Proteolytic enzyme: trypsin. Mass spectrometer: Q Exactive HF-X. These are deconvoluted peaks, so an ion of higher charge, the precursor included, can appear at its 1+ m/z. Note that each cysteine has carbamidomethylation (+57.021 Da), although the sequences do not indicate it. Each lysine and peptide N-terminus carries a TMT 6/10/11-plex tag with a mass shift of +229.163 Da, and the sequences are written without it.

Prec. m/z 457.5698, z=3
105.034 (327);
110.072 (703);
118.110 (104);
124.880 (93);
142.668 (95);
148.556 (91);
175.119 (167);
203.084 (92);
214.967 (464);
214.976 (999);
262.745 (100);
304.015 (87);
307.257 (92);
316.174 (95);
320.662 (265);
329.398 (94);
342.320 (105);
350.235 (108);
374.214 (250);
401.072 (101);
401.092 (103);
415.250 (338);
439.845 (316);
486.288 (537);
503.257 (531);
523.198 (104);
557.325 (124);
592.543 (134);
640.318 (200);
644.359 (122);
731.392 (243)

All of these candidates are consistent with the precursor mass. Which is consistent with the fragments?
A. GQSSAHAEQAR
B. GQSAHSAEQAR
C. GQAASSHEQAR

Answer: C, GQAASSHEQAR.

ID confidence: 99%
Peaks accounted for: 175.119 y1, 374.214 y3, 503.257 y4, 640.318 y5, 320.662 y5++, 415.250 b2, 486.288 b3, 557.325 b4, 644.359 b5, 731.392 b6, 110.072 imm H